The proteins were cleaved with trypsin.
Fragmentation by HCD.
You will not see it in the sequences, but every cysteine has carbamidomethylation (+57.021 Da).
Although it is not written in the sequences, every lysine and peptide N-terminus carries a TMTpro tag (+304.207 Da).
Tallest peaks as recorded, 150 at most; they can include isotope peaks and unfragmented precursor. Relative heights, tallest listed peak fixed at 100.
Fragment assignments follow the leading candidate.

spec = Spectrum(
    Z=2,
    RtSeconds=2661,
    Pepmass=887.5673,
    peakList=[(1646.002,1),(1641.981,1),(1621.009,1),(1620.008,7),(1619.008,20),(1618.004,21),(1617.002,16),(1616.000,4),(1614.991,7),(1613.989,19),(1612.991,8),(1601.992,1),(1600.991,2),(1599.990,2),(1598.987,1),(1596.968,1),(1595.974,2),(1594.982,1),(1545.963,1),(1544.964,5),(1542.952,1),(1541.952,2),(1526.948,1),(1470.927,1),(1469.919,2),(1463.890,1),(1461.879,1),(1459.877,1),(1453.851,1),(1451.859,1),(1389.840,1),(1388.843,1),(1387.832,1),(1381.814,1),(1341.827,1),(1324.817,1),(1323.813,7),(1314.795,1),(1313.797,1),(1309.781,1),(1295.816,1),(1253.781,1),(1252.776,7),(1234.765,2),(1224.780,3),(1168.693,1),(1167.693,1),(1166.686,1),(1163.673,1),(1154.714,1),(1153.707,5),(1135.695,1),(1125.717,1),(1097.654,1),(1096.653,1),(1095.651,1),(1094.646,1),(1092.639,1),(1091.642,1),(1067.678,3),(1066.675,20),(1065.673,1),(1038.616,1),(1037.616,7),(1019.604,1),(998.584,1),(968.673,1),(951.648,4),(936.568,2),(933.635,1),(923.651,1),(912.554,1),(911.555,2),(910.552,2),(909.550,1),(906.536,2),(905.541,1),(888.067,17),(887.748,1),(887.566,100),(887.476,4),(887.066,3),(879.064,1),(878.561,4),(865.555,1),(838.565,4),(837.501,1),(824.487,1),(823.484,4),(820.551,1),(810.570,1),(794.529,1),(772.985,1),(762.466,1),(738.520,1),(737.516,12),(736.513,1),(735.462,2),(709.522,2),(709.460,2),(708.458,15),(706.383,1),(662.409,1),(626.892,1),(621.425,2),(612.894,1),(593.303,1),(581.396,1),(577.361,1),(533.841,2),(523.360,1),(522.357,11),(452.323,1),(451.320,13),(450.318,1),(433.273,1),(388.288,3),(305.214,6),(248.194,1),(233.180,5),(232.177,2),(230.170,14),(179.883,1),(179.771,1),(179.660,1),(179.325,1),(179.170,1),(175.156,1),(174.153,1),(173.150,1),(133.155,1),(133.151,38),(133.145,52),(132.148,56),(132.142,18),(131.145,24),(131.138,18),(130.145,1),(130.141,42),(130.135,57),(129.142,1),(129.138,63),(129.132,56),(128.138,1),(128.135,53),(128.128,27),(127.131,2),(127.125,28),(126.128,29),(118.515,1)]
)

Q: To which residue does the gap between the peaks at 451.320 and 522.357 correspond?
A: The spacing comes out at 71.037. That corresponds to alanine (A), residue mass 71.037.

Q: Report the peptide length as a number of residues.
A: Its length is 8 residues.

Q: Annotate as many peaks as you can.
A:
126.13	reporter ion
127.13	reporter ion
127.13	reporter ion
128.13	reporter ion
128.14	reporter ion
128.14	reporter ion
129.13	reporter ion
129.14	reporter ion
129.14	reporter ion
130.14	reporter ion
130.14	reporter ion
130.15	reporter ion
131.14	reporter ion
131.15	reporter ion
132.14	reporter ion
132.15	reporter ion
133.15	reporter ion
133.15	reporter ion
133.16	reporter ion
305.21	tag ion
451.32	y1
452.32	y1 13C
522.36	y2
523.36	y2 13C
533.84	b4^2+
577.36	b5^2+
621.43	y3
626.89	b6^2+
662.41	b7^2+
708.46	y4
709.46	y4 13C
709.52	a1
737.52	b1
738.52	b1 13C
810.57	a2
820.55	b2-H2O
823.48	y5
824.49	y5 13C
838.57	b2
878.56	precursor-H2O^2+
879.06	precursor-H2O^2+ 13C
887.57	precursor^2+
888.07	precursor^2+ 13C
923.65	a3
933.64	b3-H2O
936.57	y6
951.65	b3
1019.60	y7-H2O
1037.62	y7
1038.62	y7 13C
1066.68	b4
1067.68	b4 13C
1125.72	a5
1135.70	b5-H2O
1153.71	b5
1154.71	b5 13C
1224.78	a6
1234.77	b6-H2O
1252.78	b6
1253.78	b6 13C
1295.82	a7
1323.81	b7
1324.82	b7 13C

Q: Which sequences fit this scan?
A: KTLDSVAK
Probability correct: 0.99